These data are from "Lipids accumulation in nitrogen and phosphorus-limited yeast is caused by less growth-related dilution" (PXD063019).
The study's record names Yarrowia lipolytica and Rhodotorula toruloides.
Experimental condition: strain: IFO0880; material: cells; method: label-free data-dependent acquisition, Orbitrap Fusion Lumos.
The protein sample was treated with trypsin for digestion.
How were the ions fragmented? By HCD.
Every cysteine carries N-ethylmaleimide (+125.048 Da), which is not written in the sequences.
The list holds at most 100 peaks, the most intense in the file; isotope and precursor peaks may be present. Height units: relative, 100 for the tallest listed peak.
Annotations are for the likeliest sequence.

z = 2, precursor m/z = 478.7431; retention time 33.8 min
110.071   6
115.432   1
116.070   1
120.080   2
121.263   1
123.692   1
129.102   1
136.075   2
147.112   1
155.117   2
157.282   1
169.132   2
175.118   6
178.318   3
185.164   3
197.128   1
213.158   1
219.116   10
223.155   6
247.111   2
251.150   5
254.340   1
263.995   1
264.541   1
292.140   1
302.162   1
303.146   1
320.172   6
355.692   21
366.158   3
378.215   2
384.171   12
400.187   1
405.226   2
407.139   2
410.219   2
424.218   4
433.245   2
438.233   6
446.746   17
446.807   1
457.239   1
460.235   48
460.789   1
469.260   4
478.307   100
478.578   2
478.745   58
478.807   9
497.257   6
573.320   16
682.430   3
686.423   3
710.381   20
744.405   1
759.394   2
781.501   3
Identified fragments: 110.071: immonium H; 175.118: y1; 219.116: a2; 223.155: int HI-CO; 247.111: b2; 251.150: int HI; 320.172: b3-CH4SO; 355.692: y6++; 366.158: b3-H2O; 384.171: b3; 405.226: y7++; 446.746: parent-CH4SO++; 460.235: y4; 469.260: a4; 478.745: parent++; 497.257: b4; 573.320: y5; 710.381: y6
Interpretation: M[Oxidation]VHIPMGR - confident
Monoisotopic mass: 955.4732 Da | Mass error: -1.6 ppm | Matched intensity: 58% | Bonds covered: 5 of 7 | Residues whose order the peaks leave open: P5-G7